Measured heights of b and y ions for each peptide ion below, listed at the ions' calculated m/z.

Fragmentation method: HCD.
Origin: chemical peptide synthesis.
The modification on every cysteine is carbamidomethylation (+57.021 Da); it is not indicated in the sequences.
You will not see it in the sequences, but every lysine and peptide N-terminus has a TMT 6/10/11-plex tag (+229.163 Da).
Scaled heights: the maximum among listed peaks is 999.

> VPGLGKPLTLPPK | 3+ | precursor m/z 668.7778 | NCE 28
285.694/60 y3²⁺,
329.239/879 b1,
376.276/90 y1,
473.328/60 y2,
483.313/10 b3,
497.829/10 y7²⁺,
505.842/320 b6²⁺,
554.368/30 b7²⁺,
570.381/549 y3,
596.397/20 b4,
610.910/140 b8²⁺,
653.418/10 b5,
661.434/220 b9²⁺,
676.458/10 y8²⁺,
683.465/80 y4,
704.968/60 y9²⁺,
717.976/659 b10²⁺,
761.510/20 y10²⁺,
766.502/20 b11²⁺,
784.513/40 y5,
790.021/20 y11²⁺,
838.547/999 y12²⁺,
994.650/80 y7,
1010.676/10 b6,
1107.729/20 b7

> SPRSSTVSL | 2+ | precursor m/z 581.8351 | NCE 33
132.102/130 y1,
219.134/759 y2,
317.202/260 b1,
318.202/70 y3,
329.198/110 b4²⁺,
372.714/70 b5²⁺,
423.238/220 b6²⁺,
423.738/70 y8²⁺,
472.772/569 b7²⁺,
516.288/999 b8²⁺,
570.356/30 b3,
845.468/50 b6,
846.468/240 y8,
944.536/140 b7

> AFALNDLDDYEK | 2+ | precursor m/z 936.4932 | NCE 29
301.207/470 b1,
376.276/519 y1,
448.276/430 b2,
505.318/170 y2,
519.313/450 b3,
632.397/480 b4,
668.382/999 y3,
677.340/40 y9²⁺,
746.440/230 b5,
783.409/589 y4,
861.467/829 b6,
898.436/210 y5,
974.551/140 b7,
1011.520/639 y6,
1089.578/400 b8,
1126.547/150 y7,
1204.605/639 b9,
1240.589/310 y8,
1353.674/260 y9,
1367.668/90 b10,
1424.711/200 y10,
1496.711/140 b11,
1571.779/180 y11

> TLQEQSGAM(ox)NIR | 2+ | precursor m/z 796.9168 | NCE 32
175.119/739 y1,
288.203/140 y2,
331.218/999 b1,
402.246/190 y3,
444.302/639 b2,
549.281/30 y4,
572.361/589 b3,
620.318/20 y5,
677.340/90 y6,
701.403/669 b4,
829.462/490 b5,
892.431/160 y8,
916.494/200 b6,
973.515/150 b7,
1021.473/120 y9,
1044.552/290 b8,
1149.532/130 y10,
1191.588/60 b9,
1262.616/120 y11,
1305.631/60 b10,
1418.715/60 b11

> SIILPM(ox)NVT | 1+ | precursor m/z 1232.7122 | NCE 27
317.202/20 b1,
430.286/80 b2,
543.370/290 b3,
577.265/160 y5,
656.454/999 b4,
690.349/50 y6,
753.507/20 b5,
900.543/20 b6,
1014.586/40 b7,
1113.654/120 b8

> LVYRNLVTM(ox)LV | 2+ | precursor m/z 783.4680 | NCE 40
118.086/60 y1,
231.170/450 y2,
343.254/799 b1,
378.206/40 y3,
438.269/509 b5²⁺,
442.323/739 b2,
494.811/410 b6²⁺,
544.345/460 b7²⁺,
594.869/999 b8²⁺,
605.386/430 b3,
668.386/110 b9²⁺,
761.487/90 b4,
875.530/80 b5,
988.614/150 b6,
1087.682/170 b7,
1188.730/130 b8

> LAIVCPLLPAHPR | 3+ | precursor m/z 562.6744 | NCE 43
175.119/130 y1,
205.119/20 y3²⁺,
272.172/250 y2,
289.164/40 y5²⁺,
343.254/220 b1,
409.231/80 y3,
414.291/749 b2,
480.268/90 y4,
527.375/999 b3,
577.320/649 y5,
626.444/639 b4,
672.384/10 y12²⁺,
690.405/150 y6,
786.474/300 b5,
803.489/60 y7,
883.527/20 b6,
900.541/140 y8,
996.611/10 b7,
1060.572/20 y9

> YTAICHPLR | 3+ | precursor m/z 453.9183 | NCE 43
175.119/969 y1,
193.132/20 y3²⁺,
261.661/20 y4²⁺,
288.203/130 y2,
385.256/749 y3,
393.234/350 b1,
494.281/739 b2,
522.315/170 y4,
565.318/999 b3,
678.402/200 b4,
682.345/140 y5,
795.429/30 y6,
838.433/30 b5,
967.514/20 y8

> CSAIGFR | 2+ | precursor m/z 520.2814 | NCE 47
175.119/999 y1,
322.187/60 y2,
379.209/110 y3,
390.201/330 b1,
477.233/629 b2,
492.293/50 y4,
548.270/839 b3,
563.330/60 y5,
650.362/120 y6,
661.354/140 b4,
718.376/210 b5

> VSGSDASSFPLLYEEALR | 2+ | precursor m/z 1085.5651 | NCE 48
175.119/949 y1,
288.203/130 y2,
329.239/619 b1,
359.240/350 y3,
416.271/290 b2,
473.292/160 b3,
488.283/260 y4,
560.324/100 b4,
617.325/80 y5,
675.351/999 b5,
746.388/250 b6,
780.389/50 y6,
833.420/290 b7,
893.473/50 y7,
920.452/330 b8,
921.449/70 y17²⁺,
1067.521/100 b9,
1103.609/50 y9,
1495.779/30 y13

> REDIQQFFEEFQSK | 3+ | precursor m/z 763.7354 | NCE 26
258.161/30 b2²⁺,
296.187/50 y3²⁺,
315.674/350 b3²⁺,
369.721/60 y4²⁺,
372.216/30 b4²⁺,
376.276/200 y1,
434.242/20 y5²⁺,
436.245/80 b5²⁺,
463.308/639 y2,
498.764/10 y6²⁺,
500.275/240 b6²⁺,
515.314/10 b2,
572.298/20 y7²⁺,
573.809/420 b7²⁺,
591.366/509 y3,
630.341/60 b3,
645.832/20 y8²⁺,
647.343/450 b8²⁺,
709.861/20 y9²⁺,
711.864/669 b9²⁺,
738.435/490 y4,
743.425/40 b4,
776.386/999 b10²⁺,
830.433/20 y11²⁺,
849.920/539 b11²⁺,
867.477/270 y5,
871.484/50 b5,
913.949/559 b12²⁺,
957.465/140 b13²⁺,
996.520/240 y6,
999.542/60 b6,
1143.588/130 y7,
1146.610/50 b7,
1290.657/60 y8,
1293.679/40 b8,
1418.715/20 y9,
1422.721/30 b9,
1551.764/50 b10,
1659.858/40 y11,
1698.833/10 b11

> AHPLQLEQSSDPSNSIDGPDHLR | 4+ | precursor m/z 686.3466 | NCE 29
175.119/80 y1,
288.203/50 y2,
301.207/50 b1,
324.705/140 b4²⁺,
347.685/400 y6²⁺,
388.734/709 b5²⁺,
405.199/60 y7²⁺,
425.262/160 y3,
438.266/539 b2,
445.276/340 b6²⁺,
461.741/60 y8²⁺,
505.257/60 y9²⁺,
509.798/579 b7²⁺,
573.827/340 b8²⁺,
617.343/150 b9²⁺,
637.342/180 y5,
648.403/280 b4,
654.321/709 y12²⁺,
694.363/629 y6,
711.834/80 y13²⁺,
718.373/999 b11²⁺,
755.350/150 y14²⁺,
769.040/140 y21³⁺,
776.462/160 b5,
798.866/240 y15²⁺,
809.390/789 y7,
810.415/280 b13²⁺,
862.895/140 y16²⁺,
867.436/60 b14²⁺,
910.952/80 b15²⁺,
922.474/190 y8,
927.417/240 y17²⁺,
983.959/230 y18²⁺,
1009.506/110 y9,
1025.008/60 b17²⁺,
1047.988/70 y19²⁺,
1307.634/180 y12